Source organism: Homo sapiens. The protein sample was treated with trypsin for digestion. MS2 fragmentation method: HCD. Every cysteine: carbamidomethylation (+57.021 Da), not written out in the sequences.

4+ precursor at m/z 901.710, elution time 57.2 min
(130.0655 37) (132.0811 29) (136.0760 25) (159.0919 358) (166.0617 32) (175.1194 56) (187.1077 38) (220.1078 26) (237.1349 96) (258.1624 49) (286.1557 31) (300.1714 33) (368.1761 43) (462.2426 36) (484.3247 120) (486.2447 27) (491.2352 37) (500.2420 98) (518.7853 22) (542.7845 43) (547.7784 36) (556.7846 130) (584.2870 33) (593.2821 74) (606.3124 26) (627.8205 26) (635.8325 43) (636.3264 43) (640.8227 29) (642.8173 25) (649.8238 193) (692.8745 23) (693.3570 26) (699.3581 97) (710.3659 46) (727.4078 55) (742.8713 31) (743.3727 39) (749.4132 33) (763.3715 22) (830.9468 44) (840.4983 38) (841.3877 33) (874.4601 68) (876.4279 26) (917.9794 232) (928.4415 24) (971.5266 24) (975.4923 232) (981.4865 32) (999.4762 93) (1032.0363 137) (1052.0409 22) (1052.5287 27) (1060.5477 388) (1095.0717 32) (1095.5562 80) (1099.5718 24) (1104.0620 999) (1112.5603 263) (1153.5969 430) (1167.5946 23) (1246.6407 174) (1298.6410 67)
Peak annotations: 175.1194 [y(1) +R], 484.3247 [y(4) +PLV], 727.4078 [y(6) +NE], 840.4983 [y(7) +L], 971.5266 [y(8) +M], 692.8745 [y(11)++ +REQ], 749.4132 [y(12)++ +L], 830.9468 [y(13)++ +Y], 874.4601 [y(14)++ +S], 917.9794 [y(15)++ +S], 975.4923 [y(16)++ +D], 1032.0363 [y(17)++ +L], 1060.5477 [y(18)++ +G], 1104.0620 [y(19)++ +S], 1153.5969 [y(20)++ +V], 1246.6407 [y(21)++ +W], 237.1349 [b(2) +VH], 368.1761 [b(3) +M], 710.3659 [b(6) +KDV], 928.4415 [b(8) +MS], 999.4762 [b(9) +A], 500.2420 [b(9)++], 1112.5603 [b(10) +L], 556.7846 [b(10)++], 1298.6410 [b(11) +W], 649.8238 [b(11)++], 699.3581 [b(12)++ +V], 742.8713 [b(13)++ +S], 606.3124 [y(10)-NH3++], 1052.0409 [y(18)-NH3++], 1095.5562 [y(19)-NH3++], 593.2821 [b(5)-H2O], 491.2352 [b(9)-H2O++], 547.7784 [b(10)-H2O++], 640.8227 [b(11)-H2O++], 876.4279 [b(16)-H2O++], 187.1077 [internal-VS], 258.1624 [internal-WV-CO], 286.1557 [internal-WV], 300.1714 [internal-LW], 136.0760 [immonium Y], 159.0919 [immonium W], 743.3727 [b(13)++ isotope]
Hits:
- VHMKDVMSALWVSGLDSSYLREQMLNEPLVR (prob. 99%)
Formula: C158H255N43O47S3
Matched intensity: 89%
Bond coverage: 21 of 30
Taxon: Homo sapiens
Residues whose order the peaks leave open: V1-H2, K4-V6, M7-S8, R21-Q23, N26-E27, P28-V30